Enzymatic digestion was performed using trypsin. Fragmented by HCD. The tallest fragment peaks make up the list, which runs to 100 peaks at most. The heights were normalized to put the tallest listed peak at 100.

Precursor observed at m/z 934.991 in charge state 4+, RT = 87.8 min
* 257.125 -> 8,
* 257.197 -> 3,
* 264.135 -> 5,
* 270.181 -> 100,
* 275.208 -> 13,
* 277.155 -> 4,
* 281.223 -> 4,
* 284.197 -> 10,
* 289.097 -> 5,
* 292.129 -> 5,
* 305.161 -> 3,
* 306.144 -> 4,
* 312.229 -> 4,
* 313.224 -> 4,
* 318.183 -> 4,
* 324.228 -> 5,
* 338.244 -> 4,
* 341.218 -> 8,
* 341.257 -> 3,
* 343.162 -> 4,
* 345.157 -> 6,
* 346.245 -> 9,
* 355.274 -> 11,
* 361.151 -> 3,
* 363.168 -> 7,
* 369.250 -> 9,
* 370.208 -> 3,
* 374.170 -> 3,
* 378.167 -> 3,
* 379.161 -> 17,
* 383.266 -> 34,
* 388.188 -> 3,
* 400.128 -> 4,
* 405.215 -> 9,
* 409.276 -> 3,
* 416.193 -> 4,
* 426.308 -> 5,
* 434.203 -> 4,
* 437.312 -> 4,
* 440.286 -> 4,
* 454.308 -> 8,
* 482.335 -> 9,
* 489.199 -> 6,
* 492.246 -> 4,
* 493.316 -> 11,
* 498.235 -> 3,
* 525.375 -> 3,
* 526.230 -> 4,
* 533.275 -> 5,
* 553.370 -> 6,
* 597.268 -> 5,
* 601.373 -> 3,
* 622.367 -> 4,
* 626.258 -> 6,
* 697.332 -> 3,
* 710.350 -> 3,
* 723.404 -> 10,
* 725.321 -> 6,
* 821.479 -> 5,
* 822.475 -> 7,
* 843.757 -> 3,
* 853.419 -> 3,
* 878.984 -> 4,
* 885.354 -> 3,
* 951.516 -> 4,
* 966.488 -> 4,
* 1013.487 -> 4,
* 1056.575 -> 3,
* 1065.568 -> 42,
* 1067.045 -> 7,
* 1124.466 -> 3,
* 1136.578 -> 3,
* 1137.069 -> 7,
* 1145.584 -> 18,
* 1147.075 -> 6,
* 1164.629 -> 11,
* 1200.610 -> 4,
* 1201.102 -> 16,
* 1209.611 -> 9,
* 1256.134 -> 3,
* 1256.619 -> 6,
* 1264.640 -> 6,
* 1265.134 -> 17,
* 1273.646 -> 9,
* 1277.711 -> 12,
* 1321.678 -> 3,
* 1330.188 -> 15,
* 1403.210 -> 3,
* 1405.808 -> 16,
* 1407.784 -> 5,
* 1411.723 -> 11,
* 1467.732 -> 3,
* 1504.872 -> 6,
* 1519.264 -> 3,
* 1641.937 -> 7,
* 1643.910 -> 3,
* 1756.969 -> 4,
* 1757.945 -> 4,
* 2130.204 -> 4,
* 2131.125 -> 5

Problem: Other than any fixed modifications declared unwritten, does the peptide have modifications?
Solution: Yes: carbamidomethylation on C14.

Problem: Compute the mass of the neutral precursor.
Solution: That works out to 3735.935 Da: (m/z − 1.00728) × 4.

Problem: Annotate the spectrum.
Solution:
y2 +KK: 275.21
y3 +A: 346.25
y4 +F: 493.32
y6 +TE: 723.40
y7 +V: 822.48
y8 +E: 951.52
y9 +N: 1065.57
y10 +V: 1164.63
y11 +L: 1277.71
y12 +K: 1405.81
y13 +V: 1504.87
y14 +H: 1641.94
y14^2+: 821.48
y15 +D: 1756.97
y15^2+: 878.98
y19^2+: 1145.58
y20^2+ +Q: 1209.61
y21^2+ +Q: 1273.65
y22^2+ +L: 1330.19
y23^2+ +Y: 1411.72
y25^2+ +SQ: 1519.26
b3 +GLV: 270.18
b4 +L: 383.27
b5 +V: 482.34
b6 +A: 553.37
y2-18: 257.20
y19-18^2+: 1136.58
y19-17^2+: 1137.07
y20-18^2+: 1200.61
y20-17^2+: 1201.10
y21-18^2+: 1264.64
y21-17^2+: 1265.13
y22-17^2+: 1321.68
y23-17^2+: 1403.21
a4: 355.27
a6: 525.38
int QQ: 257.13
int QY-28: 264.14
int YL: 277.16
int LVA: 284.20
int QC[Carbamidomethyl]: 289.10
int QY: 292.13
int AFS: 306.14
int VLV: 312.23
int VAF: 318.18
int VKL: 341.26
int VNE: 343.16
int FSQ-18: 345.16
int SQY-18: 361.15
int FSQ: 363.17
int LQQ: 370.21
int PFE: 374.17
int TEF: 378.17
int SQY: 379.16
int QYL: 405.22
int AFSQ: 434.20
int PFED: 489.20
int SQYL: 492.25
int FSQY: 526.23
int QYLQ: 533.28
int PFEDH: 626.26

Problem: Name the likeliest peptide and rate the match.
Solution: GLVLVAFSQYLQQC[Carbamidomethyl]PFEDHVKLVNEVTEFAKK
Estimated probability: 99%

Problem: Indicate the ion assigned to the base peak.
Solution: The ion observed at m/z 270.181 is b3. It represents the first 3 residues (GLV), charge 1+.

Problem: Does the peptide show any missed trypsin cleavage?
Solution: It contains 2, located after K21 and K31.